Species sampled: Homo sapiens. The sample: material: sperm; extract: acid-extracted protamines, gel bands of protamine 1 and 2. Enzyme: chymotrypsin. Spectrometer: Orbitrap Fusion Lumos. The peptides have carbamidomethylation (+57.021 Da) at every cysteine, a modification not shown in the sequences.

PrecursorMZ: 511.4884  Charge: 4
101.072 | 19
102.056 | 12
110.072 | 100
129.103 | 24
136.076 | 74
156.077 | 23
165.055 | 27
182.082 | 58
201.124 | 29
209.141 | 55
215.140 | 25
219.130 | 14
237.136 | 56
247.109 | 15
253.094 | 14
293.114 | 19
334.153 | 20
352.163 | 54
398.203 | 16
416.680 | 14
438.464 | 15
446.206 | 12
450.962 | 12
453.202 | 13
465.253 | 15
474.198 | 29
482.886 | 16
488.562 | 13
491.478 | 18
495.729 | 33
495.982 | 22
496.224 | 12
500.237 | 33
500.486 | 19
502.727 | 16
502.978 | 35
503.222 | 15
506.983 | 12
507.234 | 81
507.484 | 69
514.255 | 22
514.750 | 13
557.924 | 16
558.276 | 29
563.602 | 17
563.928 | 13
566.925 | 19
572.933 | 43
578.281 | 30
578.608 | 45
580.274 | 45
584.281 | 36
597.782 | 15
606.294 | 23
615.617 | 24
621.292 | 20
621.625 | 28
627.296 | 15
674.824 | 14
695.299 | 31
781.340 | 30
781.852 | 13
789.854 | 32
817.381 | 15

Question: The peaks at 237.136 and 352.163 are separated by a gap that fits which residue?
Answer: The interval measures 115.027 and matches aspartate (D), residue mass 115.027.

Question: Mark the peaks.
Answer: 101.072 (imm(Q)); 110.072 (imm(H)); 136.076 (imm(Y)); 182.082 (y1); 209.141 (a2); 237.136 (b2); 253.094 (internal DH); 293.114 (y2-17); 334.153 (b3-18); 352.163 (b3); 416.680 (b7^2); 474.198 (b8^2); 488.562 (y11^3); 506.983 (precursor-18^4); 507.234 (precursor-17^4); 507.484 (precursor-17^4 iso1); 578.608 (b14^3); 580.274 (b5); 597.782 (y9-17^2); 606.294 (y9^2); 621.292 (b15^3); 621.625 (b15^3 iso1); 674.824 (y10^2); 695.299 (b6); 781.340 (y12-17^2); 789.854 (y12^2)

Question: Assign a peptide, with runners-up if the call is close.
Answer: HVDIN(+0.98)DHDWTRKSQQY
Certainty: 98%
Runners-up: none in contention

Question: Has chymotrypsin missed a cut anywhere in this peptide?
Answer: Missed sites: 1, after W9.

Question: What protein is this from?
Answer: Semenogelin-2 (SEMG2, Q02383), residues 70 to 85.

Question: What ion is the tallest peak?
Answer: The signal at m/z 110.072 corresponds to imm(H), namely the immonium ion of histidine.

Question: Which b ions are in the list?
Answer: b2, b3, b5, b6, b7, b8, b14 and b15.